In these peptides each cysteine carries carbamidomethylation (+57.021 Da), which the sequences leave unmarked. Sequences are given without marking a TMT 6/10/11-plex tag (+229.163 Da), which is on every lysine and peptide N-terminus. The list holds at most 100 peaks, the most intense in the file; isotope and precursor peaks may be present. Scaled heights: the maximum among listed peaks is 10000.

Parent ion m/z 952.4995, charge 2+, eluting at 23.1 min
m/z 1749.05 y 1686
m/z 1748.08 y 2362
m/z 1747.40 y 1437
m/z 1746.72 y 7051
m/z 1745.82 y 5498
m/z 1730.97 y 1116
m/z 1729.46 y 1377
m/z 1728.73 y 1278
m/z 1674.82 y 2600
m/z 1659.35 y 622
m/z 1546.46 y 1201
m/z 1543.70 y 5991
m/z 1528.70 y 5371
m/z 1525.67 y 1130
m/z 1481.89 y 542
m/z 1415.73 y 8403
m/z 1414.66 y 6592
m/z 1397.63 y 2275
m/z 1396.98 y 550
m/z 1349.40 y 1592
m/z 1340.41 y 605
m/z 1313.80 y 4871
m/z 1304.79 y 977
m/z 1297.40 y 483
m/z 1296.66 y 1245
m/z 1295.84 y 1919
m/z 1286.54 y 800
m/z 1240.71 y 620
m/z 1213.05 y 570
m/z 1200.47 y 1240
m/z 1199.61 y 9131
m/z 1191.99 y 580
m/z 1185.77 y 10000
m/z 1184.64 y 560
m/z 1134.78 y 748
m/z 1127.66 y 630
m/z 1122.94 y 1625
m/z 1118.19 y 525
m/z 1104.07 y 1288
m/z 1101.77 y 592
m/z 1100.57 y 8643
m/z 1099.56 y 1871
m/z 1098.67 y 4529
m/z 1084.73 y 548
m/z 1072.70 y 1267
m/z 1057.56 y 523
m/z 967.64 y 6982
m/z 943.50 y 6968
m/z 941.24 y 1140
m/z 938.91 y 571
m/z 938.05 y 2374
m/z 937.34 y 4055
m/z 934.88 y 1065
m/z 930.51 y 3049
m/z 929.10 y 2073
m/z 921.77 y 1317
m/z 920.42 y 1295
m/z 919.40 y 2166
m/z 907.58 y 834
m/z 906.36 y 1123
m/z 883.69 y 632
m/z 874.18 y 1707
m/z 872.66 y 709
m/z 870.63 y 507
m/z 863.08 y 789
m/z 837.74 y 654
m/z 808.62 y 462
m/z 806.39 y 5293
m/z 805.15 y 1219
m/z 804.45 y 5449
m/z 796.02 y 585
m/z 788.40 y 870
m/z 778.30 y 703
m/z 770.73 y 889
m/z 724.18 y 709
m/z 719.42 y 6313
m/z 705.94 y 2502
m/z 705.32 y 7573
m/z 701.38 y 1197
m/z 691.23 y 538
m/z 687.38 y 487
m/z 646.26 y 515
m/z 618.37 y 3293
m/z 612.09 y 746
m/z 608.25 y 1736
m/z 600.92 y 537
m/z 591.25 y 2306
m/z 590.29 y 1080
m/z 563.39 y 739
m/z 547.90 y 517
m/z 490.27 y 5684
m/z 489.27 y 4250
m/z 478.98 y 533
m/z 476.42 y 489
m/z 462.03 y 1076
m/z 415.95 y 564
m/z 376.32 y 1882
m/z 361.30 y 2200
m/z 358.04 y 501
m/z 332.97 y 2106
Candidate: METQSMYVSELK (99%)
Mass error: +0.4 ppm; Matched intensity: 63%; Backbone bonds with an ion: 11 of 11; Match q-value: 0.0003; Species: Homo sapiens; Measured neutral mass: 1902.984 Da; Order not shown by the fragments: none
Matched peaks: 361.30 is b1, 376.32 is y1, 489.27 is y2, 490.27 is b2, 563.39 is a3, 591.25 is b3, 618.37 is y3, 687.38 is y4-H2O, 691.23 is a4, 701.38 is b4-H2O, 705.32 is y4, 719.42 is b4, 778.30 is a5, 788.40 is b5-H2O, 804.45 is y5, 806.39 is b5, 919.40 is b6-H2O, 937.34 is b6, 943.50 is parent-H2O 2+, 967.64 is y6, 1098.67 is y7, 1099.56 is y7 isotope, 1100.57 is b7, 1185.77 is y8, 1199.61 is b8, 1200.47 is b8 isotope, 1286.54 is b9, 1313.80 is y9, 1397.63 is b10-H2O or y10-NH3, 1414.66 is y10, 1415.73 is b10, 1528.70 is b11, 1543.70 is y11

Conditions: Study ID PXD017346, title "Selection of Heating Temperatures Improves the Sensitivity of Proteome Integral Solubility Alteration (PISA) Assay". The biological source of the sample is Homo sapiens. Recorded for this sample: material: cell line lysate. Proteins were digested with trypsin. The measurements used Orbitrap Fusion as the mass spectrometer and CID for fragmentation. Fragment m/z values are accurate only to about 0.5.